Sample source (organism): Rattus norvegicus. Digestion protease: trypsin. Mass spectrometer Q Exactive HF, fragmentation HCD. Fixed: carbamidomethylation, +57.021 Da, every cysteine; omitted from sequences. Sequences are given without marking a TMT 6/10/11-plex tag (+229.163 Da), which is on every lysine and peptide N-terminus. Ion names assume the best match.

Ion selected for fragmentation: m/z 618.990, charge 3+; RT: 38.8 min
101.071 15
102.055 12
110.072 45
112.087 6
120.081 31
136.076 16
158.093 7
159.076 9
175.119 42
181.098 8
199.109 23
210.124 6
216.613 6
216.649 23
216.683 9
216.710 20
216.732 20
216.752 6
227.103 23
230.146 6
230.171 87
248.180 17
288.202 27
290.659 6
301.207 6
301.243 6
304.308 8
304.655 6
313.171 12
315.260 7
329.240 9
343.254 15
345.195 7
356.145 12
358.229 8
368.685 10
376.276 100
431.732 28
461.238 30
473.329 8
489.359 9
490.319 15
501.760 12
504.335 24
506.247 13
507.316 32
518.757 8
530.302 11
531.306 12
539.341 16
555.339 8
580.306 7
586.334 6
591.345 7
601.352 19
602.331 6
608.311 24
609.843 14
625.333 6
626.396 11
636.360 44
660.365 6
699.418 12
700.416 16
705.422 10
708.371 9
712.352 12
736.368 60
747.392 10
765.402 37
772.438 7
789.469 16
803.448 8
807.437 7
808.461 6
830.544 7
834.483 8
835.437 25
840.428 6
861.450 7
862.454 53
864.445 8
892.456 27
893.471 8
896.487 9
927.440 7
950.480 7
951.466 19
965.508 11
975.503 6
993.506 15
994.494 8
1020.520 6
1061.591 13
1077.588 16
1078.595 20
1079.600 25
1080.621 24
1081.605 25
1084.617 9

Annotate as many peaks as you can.
101.071,imm Q
102.055,imm E
120.081,imm F
230.171,whole tag
301.207,b1
356.145,internal-PEE
376.276,y1
431.732,y5^2
461.238,b2
501.760,y7-H2O^2
507.316,y2
580.306,a3
608.311,b3
636.360,y3
708.371,a4
736.368,b4
747.392,y4-H2O
765.402,y4
807.437,a5
835.437,b5
862.454,y5
892.456,b6
965.508,a7
993.506,b7
1020.520,y7

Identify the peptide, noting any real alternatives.
  ACFQVGTPEEMK | 0.99